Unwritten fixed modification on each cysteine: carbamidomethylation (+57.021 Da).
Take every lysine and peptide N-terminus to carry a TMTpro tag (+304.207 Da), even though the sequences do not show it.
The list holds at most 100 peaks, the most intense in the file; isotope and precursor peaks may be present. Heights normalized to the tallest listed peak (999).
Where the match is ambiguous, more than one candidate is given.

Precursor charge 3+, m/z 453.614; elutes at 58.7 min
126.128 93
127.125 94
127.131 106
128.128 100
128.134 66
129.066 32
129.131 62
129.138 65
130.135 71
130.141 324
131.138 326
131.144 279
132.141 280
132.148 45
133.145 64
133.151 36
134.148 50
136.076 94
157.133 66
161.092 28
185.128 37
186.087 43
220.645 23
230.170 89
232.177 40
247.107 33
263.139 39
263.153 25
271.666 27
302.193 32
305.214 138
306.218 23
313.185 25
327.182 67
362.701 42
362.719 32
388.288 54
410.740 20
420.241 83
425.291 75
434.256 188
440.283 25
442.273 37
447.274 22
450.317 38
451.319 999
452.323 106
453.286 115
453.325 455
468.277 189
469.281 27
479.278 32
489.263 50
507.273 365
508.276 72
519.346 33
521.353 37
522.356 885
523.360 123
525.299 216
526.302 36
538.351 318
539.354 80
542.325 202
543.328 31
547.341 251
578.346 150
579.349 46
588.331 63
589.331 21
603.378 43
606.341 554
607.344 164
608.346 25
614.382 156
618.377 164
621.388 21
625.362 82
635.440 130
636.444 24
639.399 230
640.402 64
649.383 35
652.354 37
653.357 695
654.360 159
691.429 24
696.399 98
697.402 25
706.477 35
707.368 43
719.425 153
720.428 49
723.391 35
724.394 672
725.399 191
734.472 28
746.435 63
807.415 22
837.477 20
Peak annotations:
ion	m/z
y1	451.319
y2	538.351
y3	639.399
b1	420.241
b2	507.273
b3	606.341
b4	719.425
y3-H2O	621.388
y4-H2O	734.472
b2-H2O	489.263
b3-H2O	588.331
a2	479.278
a3	578.346
a4	691.429
parent-H2O³⁺	447.274
whole tag	305.214
tag reporter	126.128
tag reporter	127.125
tag reporter	127.131
tag reporter	128.128
tag reporter	128.134
tag reporter	129.131
tag reporter	129.138
tag reporter	130.135
tag reporter	130.141
tag reporter	131.138
tag reporter	131.144
tag reporter	132.141
tag reporter	132.148
tag reporter	133.145
tag reporter	133.151
tag reporter	134.148
whole tag M+1	306.218
y1 M+1	452.323
b2 M+1	508.276
y2 M+1	539.354
a3 M+1	579.349
b3-H2O M+1	589.331
b3 M+1	607.344
b3 M+2	608.346
y3 M+1	640.402
b4 M+1	720.428
Peptide call: DSVLTSK isolated at M+1 [0.80] / TGNFLAK [0.10]
Neutral mass: 1357.820 Da (M+1 peak)

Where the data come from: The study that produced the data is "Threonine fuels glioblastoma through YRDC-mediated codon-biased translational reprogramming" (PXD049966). Sample organism: Homo sapiens. Experimental condition: strain: GSC456; material: glioblastoma stem cells; health: glioblastoma; fraction: 04. Proteins were subjected to digestion with trypsin. How were the spectra acquired? On Orbitrap Fusion Lumos, using HCD.